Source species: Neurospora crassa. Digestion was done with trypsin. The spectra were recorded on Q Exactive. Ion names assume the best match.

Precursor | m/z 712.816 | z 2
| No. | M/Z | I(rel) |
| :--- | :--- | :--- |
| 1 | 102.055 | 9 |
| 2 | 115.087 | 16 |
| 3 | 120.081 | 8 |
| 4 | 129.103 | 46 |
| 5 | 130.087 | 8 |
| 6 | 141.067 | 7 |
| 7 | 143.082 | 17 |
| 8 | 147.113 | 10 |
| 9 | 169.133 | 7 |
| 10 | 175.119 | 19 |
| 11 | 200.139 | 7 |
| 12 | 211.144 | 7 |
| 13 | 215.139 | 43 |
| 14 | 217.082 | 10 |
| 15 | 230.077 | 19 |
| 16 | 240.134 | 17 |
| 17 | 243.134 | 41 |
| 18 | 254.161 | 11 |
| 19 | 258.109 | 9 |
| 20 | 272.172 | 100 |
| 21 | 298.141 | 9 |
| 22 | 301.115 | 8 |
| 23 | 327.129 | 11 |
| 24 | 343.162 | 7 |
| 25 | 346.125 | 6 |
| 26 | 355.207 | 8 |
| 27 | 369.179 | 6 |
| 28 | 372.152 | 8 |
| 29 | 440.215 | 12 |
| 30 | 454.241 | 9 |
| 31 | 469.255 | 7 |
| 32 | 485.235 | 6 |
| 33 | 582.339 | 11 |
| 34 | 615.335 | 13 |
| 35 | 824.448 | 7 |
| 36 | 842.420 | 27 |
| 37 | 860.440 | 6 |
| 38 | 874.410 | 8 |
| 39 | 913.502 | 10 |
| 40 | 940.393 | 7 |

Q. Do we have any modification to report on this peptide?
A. Reportable modification: yes; phosphorylation on T10.

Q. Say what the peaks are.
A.
272.172 y2
842.420 y7-H3PO4
175.119 y1
143.082 b2
115.087 a2
582.339 y5-H3PO4
254.161 y2-H2O
258.109 b3
102.055 imm(E)
355.207 y3-H3PO4
301.115 int(ADN)
372.152 b4
343.162 int(DNL)
469.255 y4-H3PO4
940.393 y7
485.235 b5

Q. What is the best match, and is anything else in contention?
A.
- AADNLMELNT[Phospho]PR	secure